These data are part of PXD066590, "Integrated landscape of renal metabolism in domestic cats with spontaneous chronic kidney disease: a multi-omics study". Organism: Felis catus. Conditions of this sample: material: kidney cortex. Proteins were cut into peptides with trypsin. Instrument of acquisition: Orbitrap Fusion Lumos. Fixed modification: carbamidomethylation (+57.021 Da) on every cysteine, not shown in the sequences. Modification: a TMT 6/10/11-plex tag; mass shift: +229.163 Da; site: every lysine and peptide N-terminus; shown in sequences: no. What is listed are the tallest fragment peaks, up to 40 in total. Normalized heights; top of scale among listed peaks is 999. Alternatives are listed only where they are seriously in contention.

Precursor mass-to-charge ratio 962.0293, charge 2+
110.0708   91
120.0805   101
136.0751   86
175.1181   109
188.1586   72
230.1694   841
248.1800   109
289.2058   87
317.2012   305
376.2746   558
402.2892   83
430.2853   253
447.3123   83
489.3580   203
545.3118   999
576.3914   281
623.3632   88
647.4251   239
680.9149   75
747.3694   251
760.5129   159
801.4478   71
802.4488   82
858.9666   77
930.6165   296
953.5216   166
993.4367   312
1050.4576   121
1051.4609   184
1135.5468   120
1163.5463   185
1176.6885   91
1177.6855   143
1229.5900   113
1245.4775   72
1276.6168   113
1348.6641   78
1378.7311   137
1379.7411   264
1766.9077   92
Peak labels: 376.2746 = y(1), 489.3580 = y(2), 576.3914 = y(3), 647.4251 = y(4), 760.5129 = y(5), 930.6165 = y(7), 1176.6885 = y(9), 1378.7311 = y(11), 317.2012 = b(1), 430.2853 = b(2), 545.3118 = b(3), 747.3694 = b(5), 993.4367 = b(7), 1050.4576 = b(8), 1163.5463 = b(9), 1276.6168 = b(10), 289.2058 = a(1), 402.2892 = a(2), 1135.5468 = a(9), 953.5216 = precursor-NH3 2+, 230.1694 = cleaved tag
Ranked matches: {"SLN(+0.98)SDMDGILASLK": "near certain, 99%"}
Modified residues: deamidation on N3 | Elemental formula: C77[13C]8H145N17[15N]2O28S | Monoisotopic mass: 1922.0436 Da | Precursor mass error: +0.2 ppm | Explained intensity: 74% | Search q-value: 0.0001 | Protein match: enoyl-CoA hydratase (HADHA, A0ABI7XMS2) | Order taken from the database: S4-D5, M6-D7